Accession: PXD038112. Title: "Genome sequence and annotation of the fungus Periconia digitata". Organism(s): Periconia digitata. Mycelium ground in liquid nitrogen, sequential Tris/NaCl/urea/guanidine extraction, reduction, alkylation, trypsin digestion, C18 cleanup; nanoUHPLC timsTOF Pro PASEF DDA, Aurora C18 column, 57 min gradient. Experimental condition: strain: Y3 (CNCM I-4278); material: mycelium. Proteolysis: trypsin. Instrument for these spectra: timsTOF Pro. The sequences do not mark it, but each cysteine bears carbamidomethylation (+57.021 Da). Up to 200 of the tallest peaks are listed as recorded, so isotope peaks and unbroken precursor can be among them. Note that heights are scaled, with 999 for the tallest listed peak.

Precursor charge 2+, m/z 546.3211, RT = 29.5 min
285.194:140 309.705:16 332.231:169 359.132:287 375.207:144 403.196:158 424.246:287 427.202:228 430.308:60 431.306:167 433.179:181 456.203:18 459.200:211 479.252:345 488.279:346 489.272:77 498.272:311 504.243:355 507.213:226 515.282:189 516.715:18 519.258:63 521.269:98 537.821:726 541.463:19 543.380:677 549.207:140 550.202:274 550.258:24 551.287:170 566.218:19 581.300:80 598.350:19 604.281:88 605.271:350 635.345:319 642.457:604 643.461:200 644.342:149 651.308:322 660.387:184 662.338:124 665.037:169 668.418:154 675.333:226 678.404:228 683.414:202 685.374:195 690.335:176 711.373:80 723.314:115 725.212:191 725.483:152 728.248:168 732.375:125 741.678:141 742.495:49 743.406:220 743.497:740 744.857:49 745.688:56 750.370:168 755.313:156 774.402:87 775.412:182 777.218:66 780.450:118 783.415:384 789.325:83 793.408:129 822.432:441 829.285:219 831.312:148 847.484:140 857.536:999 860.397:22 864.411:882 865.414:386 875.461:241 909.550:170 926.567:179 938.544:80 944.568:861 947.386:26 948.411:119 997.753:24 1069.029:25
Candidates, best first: {"FSNTVLVALK": "99%"}
Modified residues: none
Elemental formula: C51H86N12O14
Theoretical neutral mass: 1090.6386 Da
Mass error: -10.1 ppm
Share of listed intensity explained: 27%
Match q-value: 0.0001
Taxon: Periconia digitata
Labelled peaks: y5 (543.380), y6 (642.457), y6 M+1 (643.461), b6-H2O (644.342), b6 (662.338), y7-H2O (725.483), b7-H2O (743.406), y7 (743.497), y8 (857.536), y9-H2O (926.567), y9 (944.568)